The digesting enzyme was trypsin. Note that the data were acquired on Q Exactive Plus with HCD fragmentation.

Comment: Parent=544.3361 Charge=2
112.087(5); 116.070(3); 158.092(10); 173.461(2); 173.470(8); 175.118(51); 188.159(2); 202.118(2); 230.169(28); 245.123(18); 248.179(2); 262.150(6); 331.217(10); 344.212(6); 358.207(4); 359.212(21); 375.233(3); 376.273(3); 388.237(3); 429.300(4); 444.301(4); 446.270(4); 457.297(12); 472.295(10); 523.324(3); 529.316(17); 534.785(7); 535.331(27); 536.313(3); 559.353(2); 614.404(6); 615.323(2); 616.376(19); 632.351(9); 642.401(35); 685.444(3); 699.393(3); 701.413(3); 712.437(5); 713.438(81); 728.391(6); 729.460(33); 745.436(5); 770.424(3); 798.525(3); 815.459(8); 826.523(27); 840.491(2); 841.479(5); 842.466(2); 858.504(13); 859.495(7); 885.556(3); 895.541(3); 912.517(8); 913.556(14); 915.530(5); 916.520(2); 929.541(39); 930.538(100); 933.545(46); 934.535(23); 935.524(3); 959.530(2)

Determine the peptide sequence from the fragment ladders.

A precursor at m/z 544.3361 with charge 2+ means a neutral mass of 1086.658 Da.

Beginning at water plus a proton (19.018), read the y ions from the C-terminus:
y1 175.118: +156.100 = R
y2 262.150: +87.032 = S
y3 375.233: +113.083 = L/I
y4 446.270: +71.037 = A
y5 559.353: +113.083 = L/I
y6 616.376: +57.023 = G
y7 729.460: +113.084 = L/I
MH+ exceeds the last y ion by 358.20, corresponding to E with the terminal +229.16

The b series is read from the N-terminus and starts from a proton (1.007):
b1 359.212: +358.205 = E with the terminal +229.16
b2 472.295: +113.083 = L/I
b3 529.316: +57.021 = G
b4 642.401: +113.085 = L/I
b5 713.438: +71.037 = A
b6 826.523: +113.085 = L/I
b7 913.556: +87.033 = S
From: last b ion; to: whole peptide (MH+ - H2O); difference: 156.10 = R

The match is (tmt)-ELGLAISR (calculated mass 1086.660 Da). The masses do not tell L from I, so that choice is not read from the ladders.

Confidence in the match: confident
Identified fragments: 112.087 [Imm-R-NH3], 158.092 [y1-NH3], 175.118 [y1], 230.169 [cleaved tag], 245.123 [y2-NH3], 262.150 [y2], 331.217 [a1], 358.207 [y3-NH3], 359.212 [b1], 375.233 [y3], 444.301 [a2], 446.270 [y4], 472.295 [b2], 529.316 [b3], 535.331 [precursor-H2O++], 559.353 [y5], 614.404 [a4], 616.376 [y6], 642.401 [b4], 685.444 [a5], 712.437 [y7-NH3], 713.438 [b5], 729.460 [y7], 798.525 [a6], 826.523 [b6], 885.556 [a7], 895.541 [b7-H2O], 913.556 [b7]
Further peaks fit a co-eluting peptide: (tmt)-SAPWGLAR [z=2] - 388.237 [b2], 699.393 [y6], 728.391 [b5], 770.424 [y7], 841.479 [b6], 912.517 [b7]